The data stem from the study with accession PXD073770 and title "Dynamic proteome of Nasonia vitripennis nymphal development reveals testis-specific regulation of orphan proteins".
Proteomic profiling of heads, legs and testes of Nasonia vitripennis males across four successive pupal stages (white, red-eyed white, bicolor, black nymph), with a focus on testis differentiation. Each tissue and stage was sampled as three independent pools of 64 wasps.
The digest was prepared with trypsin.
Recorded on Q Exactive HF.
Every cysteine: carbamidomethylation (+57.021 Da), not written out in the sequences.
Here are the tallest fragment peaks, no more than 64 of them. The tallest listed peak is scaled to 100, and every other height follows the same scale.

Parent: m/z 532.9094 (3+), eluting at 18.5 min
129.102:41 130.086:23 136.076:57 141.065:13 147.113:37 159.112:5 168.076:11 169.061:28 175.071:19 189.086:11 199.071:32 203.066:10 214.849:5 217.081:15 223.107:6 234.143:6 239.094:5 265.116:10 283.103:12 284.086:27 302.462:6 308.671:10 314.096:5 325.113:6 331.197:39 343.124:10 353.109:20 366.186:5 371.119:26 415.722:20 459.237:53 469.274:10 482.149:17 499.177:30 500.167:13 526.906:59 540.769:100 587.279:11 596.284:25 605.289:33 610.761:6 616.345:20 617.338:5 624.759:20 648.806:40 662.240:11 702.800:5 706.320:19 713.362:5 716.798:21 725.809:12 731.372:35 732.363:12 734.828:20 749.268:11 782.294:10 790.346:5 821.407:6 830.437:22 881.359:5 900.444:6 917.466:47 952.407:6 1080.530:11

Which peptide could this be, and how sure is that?
QGDSEYSVDREPSK, almost certain

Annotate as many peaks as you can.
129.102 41 y1-H2O
130.086 23 y1-NH3
136.076 57 Y immonium
141.065 13 none
147.113 37 y1
159.112 5 none
168.076 11 b2-H2O
169.061 28 b2-NH3
175.071 19 int DS-CO
189.086 11 int SE-CO
199.071 32 int SE-H2O
203.066 10 int DS
214.849 5 none
217.081 15 int SE
223.107 6 none
234.143 6 y2
239.094 5 none
265.116 10 none
283.103 12 b3-H2O
284.086 27 b3-NH3
302.462 6 none
308.671 10 y5 2+
314.096 5 none
325.113 6 none
331.197 39 y3
343.124 10 none
353.109 20 none
366.186 5 y6 2+
371.119 26 b4-NH3
415.722 20 y7 2+
459.237 53 y8 2+
469.274 10 none
482.149 17 none
499.177 30 b5-H2O
500.167 13 b5-NH3
526.906 59 p-H2O 3+
540.769 100 y9 2+
587.279 11 none
596.284 25 y10-H2O 2+
605.289 33 y10 2+
610.761 6 none
616.345 20 y5
617.338 5 none
624.759 20 b11-H2O 2+
648.806 40 y11 2+
662.240 11 b6-H2O
702.800 5 none
706.320 19 y12 2+
713.362 5 y6-H2O
716.798 21 b13-H2O 2+
725.809 12 b13 2+
731.372 35 y6
732.363 12 none
734.828 20 y13 2+
749.268 11 b7-H2O
782.294 10 none
790.346 5 none
821.407 6 none
830.437 22 y7
881.359 5 none
900.444 6 y8-NH3
917.466 47 y8
952.407 6 none
1080.530 11 y9

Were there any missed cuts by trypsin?
1; cleavage was missed after R10.

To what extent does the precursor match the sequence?
Error 0.0 ppm vs. calculated m/z 532.9094.